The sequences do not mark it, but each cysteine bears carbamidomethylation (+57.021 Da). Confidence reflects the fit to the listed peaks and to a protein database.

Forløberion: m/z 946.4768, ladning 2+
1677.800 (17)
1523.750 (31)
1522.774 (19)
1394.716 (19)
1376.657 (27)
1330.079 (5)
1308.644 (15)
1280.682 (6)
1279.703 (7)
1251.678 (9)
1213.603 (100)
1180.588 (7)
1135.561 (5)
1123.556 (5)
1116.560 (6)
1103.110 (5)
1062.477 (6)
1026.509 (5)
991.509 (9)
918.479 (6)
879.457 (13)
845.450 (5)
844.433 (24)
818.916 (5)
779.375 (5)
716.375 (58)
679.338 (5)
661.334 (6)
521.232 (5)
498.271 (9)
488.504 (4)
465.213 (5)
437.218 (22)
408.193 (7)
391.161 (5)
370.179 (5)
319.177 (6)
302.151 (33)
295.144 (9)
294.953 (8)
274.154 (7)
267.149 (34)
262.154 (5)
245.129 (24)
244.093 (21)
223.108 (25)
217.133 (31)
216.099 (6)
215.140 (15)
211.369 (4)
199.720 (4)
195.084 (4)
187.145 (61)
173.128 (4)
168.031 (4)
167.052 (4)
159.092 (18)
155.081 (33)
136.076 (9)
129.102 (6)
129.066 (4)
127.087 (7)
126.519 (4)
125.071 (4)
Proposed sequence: TLGPFYPSRLFDQFFG
Certainty: 0.99
Molecular formula: C93H126N20O23 | Theoretical neutral mass: 1890.9305 Da | Precursor error: +4.5 ppm | Neutral mass: 1890.939 Da | Stretches of unproven order: T1-L2, G3-P4, S8-F11, F15-G16
Fragment matches: [(127.087, "internal GP-CO"), (136.076, "imm. Y"), (155.081, "internal GP"), (187.145, "a2"), (215.140, "b2"), (216.099, "internal DQ-CO"), (217.133, "internal PF-CO"), (223.108, "y2"), (244.093, "internal DQ"), (245.129, "internal PF"), (267.149, "internal FF-CO"), (295.144, "internal FF"), (302.151, "internal GPF"), (370.179, "y3"), (391.161, "internal FDQ"), (408.193, "internal PFY"), (465.213, "internal GPFY"), (498.271, "b5-H2O"), (661.334, "b6-H2O"), (679.338, "b6"), (716.375, "internal PSRLFD"), (1116.560, "y9"), (1213.603, "y10"), (1279.703, "b11"), (1376.657, "y11"), (1394.716, "b12"), (1522.774, "b13"), (1523.750, "y12"), (1677.800, "y14")]

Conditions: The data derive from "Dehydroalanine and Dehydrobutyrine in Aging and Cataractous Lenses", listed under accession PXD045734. Source organism: Homo sapiens. Conditions of this sample: material: lens fiber cells; extract: urea-insoluble fraction; lens region: outer nucleus. Enzyme: trypsin. Fragmentation was carried out by HCD, with Q Exactive as the instrument.